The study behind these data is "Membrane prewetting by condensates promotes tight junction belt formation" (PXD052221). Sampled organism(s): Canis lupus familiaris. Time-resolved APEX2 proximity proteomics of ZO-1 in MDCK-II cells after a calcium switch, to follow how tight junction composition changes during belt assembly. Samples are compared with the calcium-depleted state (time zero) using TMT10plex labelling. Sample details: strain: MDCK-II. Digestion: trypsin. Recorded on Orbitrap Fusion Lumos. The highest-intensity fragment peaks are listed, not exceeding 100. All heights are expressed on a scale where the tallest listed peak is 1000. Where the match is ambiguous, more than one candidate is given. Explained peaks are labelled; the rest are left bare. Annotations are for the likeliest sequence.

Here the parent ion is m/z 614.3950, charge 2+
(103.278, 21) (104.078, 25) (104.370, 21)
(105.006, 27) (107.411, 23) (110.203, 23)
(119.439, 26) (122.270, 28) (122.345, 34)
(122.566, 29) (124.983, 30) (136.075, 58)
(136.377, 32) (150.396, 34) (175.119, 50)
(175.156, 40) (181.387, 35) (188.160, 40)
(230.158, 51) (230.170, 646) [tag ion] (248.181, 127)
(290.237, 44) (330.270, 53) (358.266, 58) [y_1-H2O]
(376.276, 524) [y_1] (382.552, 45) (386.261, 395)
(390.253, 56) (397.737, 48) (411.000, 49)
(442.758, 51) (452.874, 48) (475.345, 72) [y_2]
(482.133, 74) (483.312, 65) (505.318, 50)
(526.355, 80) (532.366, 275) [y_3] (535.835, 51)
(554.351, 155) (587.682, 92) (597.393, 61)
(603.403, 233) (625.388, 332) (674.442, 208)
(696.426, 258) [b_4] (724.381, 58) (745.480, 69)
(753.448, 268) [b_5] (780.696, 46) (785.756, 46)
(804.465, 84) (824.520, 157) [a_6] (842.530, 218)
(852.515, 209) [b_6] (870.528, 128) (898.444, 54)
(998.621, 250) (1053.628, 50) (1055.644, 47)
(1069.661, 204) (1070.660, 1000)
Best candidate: [Acetyl]-AK[TMT6plex]PQGVK[TMT6plex], probability 50%; anything else, probability 50%
Neutral mass: 1226.775 Da